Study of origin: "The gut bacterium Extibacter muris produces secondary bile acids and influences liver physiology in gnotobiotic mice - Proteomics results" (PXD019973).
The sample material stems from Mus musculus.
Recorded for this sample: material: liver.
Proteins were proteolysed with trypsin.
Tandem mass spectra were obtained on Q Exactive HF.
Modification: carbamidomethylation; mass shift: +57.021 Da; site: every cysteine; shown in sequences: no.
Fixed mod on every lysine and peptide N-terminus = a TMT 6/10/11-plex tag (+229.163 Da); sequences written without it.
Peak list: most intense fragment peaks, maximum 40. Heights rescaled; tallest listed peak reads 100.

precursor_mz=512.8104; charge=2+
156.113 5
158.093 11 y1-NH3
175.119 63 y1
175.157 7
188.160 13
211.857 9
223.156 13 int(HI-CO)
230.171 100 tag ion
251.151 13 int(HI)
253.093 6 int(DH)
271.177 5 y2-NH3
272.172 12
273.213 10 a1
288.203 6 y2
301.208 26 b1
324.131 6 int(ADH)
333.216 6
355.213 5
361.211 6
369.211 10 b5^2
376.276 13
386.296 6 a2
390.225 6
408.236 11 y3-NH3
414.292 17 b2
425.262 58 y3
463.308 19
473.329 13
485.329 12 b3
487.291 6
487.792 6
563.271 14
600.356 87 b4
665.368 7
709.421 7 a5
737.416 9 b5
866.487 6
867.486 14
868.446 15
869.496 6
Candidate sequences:
#1 AIADHIR | near certain, 99%
Monoisotopic mass: 1023.6028 Da
Mass error: +3.3 ppm
Cleavages seen: 6 of 6
Organism: Mus musculus